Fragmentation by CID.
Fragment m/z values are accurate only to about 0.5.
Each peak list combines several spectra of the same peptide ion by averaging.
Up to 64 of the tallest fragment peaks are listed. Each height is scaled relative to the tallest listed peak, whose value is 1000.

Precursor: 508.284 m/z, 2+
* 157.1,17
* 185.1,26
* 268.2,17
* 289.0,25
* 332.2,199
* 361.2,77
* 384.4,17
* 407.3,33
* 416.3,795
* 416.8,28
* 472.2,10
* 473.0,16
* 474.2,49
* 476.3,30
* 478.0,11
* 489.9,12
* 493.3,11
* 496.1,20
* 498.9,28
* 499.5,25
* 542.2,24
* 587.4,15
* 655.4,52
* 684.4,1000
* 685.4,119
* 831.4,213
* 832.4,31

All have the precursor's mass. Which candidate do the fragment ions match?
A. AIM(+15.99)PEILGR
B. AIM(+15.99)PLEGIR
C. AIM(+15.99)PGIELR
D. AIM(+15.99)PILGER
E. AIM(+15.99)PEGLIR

D, which is AIM(+15.99)PILGER.

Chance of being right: 0.99
Marked peaks:
684.4 → y6
416.3 → y7(2+)
831.4 → y7
332.2 → b3
685.4 → y6 M+1
361.2 → y3
655.4 → b6
474.2 → y4
407.3 → y7-H2O(2+)
832.4 → y7 M+1
185.1 → b2
499.5 → precursor-H2O(2+)
542.2 → b5